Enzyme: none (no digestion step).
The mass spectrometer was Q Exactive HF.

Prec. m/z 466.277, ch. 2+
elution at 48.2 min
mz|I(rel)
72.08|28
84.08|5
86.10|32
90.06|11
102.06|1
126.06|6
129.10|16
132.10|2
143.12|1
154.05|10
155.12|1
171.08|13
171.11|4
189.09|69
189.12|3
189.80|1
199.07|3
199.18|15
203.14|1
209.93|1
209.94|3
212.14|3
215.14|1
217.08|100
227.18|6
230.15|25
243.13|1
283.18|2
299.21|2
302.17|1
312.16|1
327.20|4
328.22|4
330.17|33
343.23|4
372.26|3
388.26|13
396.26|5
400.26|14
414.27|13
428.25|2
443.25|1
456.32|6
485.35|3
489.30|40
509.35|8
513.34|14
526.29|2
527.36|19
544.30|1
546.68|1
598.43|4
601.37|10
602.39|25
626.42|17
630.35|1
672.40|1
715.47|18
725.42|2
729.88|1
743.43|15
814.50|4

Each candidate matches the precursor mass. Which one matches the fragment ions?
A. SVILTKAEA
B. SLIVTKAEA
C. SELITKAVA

Answer: C
Matched b and y fragment ions: 1 for A, 1 for B and 12 for C.

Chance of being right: 0.99
Ions assigned:
- 217.08: b2+
- 189.09: a2+
- 489.30: y5+
- 330.17: b3+
- 86.10: L/I immonium
- 72.08: V immonium
- 602.39: y6+
- 230.15: TK internal
- 715.47: y7+
- 199.18: LI-CO internal
- 743.43: b7+
- 400.26: TKAV internal
- 388.26: y4+
- 414.27: ITKA internal
- 90.06: y1+
- 227.18: LI internal
- 456.32: LITK internal
- 84.08: K-NH3 immonium
- 343.23: ITK internal
- 328.22: LIT internal
- 171.11: y2-H2O+
- 189.12: y2+
- 212.14: TK-H2O internal
- 199.07: b2-H2O+
- 725.42: b7-H2O+
- 299.21: KAV internal
- 526.29: b5-H2O+
- 672.40: b6+
- 544.30: b5+
- 215.14: IT internal
- 302.17: a3+
- 243.13: EL internal
- 312.16: b3-H2O+
- 102.06: E immonium
- 443.25: b4+